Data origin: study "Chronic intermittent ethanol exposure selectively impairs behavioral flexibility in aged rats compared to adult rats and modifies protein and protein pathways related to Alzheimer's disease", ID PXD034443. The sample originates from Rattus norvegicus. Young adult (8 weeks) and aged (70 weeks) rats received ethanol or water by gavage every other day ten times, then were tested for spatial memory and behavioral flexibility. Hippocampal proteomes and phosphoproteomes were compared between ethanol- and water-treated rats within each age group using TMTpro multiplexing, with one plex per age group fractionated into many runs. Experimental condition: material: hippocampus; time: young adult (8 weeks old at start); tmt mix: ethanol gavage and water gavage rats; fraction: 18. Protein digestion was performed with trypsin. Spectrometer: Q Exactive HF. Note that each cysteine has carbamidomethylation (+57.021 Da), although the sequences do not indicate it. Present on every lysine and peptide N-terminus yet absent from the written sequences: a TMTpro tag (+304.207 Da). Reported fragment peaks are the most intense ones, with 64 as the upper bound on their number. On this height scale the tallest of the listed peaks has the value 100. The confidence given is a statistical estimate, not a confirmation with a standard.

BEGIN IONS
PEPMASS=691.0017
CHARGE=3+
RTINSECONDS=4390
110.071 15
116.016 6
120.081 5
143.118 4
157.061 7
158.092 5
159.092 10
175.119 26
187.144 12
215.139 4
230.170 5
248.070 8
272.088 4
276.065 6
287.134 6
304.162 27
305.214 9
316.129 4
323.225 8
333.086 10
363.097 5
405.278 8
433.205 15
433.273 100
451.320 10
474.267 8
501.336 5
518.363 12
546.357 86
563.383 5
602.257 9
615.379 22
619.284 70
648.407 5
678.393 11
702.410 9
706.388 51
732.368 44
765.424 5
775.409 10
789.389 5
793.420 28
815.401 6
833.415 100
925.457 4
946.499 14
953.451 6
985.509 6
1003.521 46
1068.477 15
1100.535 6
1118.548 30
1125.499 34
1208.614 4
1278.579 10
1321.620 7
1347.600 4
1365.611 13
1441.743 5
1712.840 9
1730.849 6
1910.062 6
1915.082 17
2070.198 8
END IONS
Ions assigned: 833.415 is y6, 433.273 is b1, 546.357 is b2, 619.284 is y4, 706.388 is b3, 1003.521 is y8, 732.368 is y5, 1125.499 is b7, 1118.548 is y9, 793.420 is b4, 304.162 is y2, 175.119 is y1, 1068.477 is b6, 433.205 is y3, 946.499 is y7, 1365.611 is y11, 518.363 is a2, 187.144 is int LT-CO, 678.393 is a3, 1278.579 is y10, 159.092 is W immonium, 775.409 is b4-H2O, 333.086 is int CDG, 305.214 is cleaved tag, 602.257 is y4-NH3, 405.278 is a1, 248.070 is int CS, 1321.620 is b9-H2O, 985.509 is y8-H2O, 815.401 is y6-H2O, 276.065 is int CD, 953.451 is b5, 1100.535 is y9-H2O, 287.134 is y2-NH3, 765.424 is a4, 158.092 is y1-NH3, 363.097 is int SCD, 1347.600 is y11-H2O, 316.129 is int WE, 215.139 is int LT, 925.457 is a5
Proposed sequence: QICSCDGLTIWEER
Confidence in the match: firm
Modifications: only the fixed ones | Precursor error: -0.1 ppm | Explained intensity: 83% | Species: Rattus norvegicus | Observed mass: 2069.983 Da | Residues the ladder does not order: none